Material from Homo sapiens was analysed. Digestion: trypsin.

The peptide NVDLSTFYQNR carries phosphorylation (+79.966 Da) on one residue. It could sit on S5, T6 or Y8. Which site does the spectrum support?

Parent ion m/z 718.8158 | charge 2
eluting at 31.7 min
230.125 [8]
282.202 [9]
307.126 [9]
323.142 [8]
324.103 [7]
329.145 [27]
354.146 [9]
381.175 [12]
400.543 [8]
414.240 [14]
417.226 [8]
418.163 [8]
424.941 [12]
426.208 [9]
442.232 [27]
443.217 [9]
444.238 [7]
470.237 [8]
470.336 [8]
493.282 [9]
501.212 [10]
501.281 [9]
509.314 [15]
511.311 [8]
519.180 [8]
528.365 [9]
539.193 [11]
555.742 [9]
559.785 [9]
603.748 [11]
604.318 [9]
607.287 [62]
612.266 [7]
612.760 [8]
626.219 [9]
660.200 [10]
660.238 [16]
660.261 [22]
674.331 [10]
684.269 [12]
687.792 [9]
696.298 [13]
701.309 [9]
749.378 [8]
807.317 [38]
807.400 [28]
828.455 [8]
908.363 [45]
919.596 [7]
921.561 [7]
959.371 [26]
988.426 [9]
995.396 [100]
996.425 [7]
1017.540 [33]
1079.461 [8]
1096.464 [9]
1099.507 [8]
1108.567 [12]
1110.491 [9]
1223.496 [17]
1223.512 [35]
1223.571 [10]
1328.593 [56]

The position is Y8, as in NVDLSTFY[+79.9663]QNR. Judged by y4 at 660.261 and y5 at 807.317, the fit is to Y8 and not to T6. ion(s): y4 at 660.261, y5 at 807.317 and y6 at 908.363 | fits: Y8 | does not fit: S5.

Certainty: 99%
Fragment assignments:
329.145: b3
417.226: y3
442.232: b4
603.748: y9-NH3++
612.266: y9++
660.261: y4
807.317: y5
908.363: y6
995.396: y7
1223.512: y9